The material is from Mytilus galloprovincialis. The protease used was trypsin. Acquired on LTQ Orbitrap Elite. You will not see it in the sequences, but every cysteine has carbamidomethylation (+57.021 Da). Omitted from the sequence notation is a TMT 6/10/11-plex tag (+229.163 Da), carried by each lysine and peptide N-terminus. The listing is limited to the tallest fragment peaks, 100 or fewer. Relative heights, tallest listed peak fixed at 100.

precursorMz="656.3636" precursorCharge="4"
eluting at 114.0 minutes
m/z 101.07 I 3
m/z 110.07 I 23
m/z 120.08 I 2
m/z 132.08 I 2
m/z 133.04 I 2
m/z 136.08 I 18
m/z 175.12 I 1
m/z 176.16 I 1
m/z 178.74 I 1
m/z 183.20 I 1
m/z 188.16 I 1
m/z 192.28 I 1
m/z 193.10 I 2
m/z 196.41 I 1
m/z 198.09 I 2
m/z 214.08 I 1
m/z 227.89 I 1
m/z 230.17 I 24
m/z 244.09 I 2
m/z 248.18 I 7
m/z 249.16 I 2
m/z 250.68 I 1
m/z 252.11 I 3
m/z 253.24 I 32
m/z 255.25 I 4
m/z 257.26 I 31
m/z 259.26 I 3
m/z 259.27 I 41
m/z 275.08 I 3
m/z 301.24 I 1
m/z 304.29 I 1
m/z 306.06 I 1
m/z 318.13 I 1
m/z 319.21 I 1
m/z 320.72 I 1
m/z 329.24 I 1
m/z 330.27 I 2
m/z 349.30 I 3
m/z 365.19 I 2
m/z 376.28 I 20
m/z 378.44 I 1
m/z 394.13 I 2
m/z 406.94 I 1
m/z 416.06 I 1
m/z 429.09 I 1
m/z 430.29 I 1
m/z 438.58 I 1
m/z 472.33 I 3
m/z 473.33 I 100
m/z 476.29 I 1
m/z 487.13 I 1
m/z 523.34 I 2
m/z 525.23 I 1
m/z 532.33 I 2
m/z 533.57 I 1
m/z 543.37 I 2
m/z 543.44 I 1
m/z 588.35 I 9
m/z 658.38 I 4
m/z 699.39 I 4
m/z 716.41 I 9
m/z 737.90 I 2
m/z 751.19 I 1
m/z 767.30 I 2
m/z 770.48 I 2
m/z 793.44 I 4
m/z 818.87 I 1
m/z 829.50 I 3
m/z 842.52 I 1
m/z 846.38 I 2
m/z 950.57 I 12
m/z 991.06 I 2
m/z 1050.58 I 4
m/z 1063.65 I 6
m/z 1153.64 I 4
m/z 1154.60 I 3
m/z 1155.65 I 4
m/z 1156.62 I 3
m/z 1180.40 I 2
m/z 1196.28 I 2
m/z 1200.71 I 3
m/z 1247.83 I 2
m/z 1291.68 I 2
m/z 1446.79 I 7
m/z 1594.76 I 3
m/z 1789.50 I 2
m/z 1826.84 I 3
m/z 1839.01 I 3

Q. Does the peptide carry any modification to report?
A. No, none.

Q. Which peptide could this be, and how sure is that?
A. FKTDLHNCVGYIQDPK, probability 0.99

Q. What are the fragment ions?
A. 101.07 is Q immonium, 110.07 is H immonium, 120.08 is F immonium, 133.04 is C(cam) immonium, 136.08 is Y immonium, 230.17 is intact tag, 244.09 is QD internal, 252.11 is HN internal, 275.08 is NC internal, 365.19 is LHN internal, 376.28 is y1+, 473.33 is y2+, 532.33 is b5++, 588.35 is y3+, 699.39 is y4-NH3+, 716.41 is y4+, 737.90 is b8++, 829.50 is y5+, 950.57 is b4+, 1063.65 is b5+, 1200.71 is b6+

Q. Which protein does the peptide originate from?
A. EML-like second beta-propeller domain-containing protein (MGAL_10B092170B, A0A8B6GWZ7), residues 1089 to 1104 (other genes whose proteins hold it: 1).

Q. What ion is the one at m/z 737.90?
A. m/z 737.90 is due to b8++, that is, the first 8 residues (FKTDLHNC), charge 2+.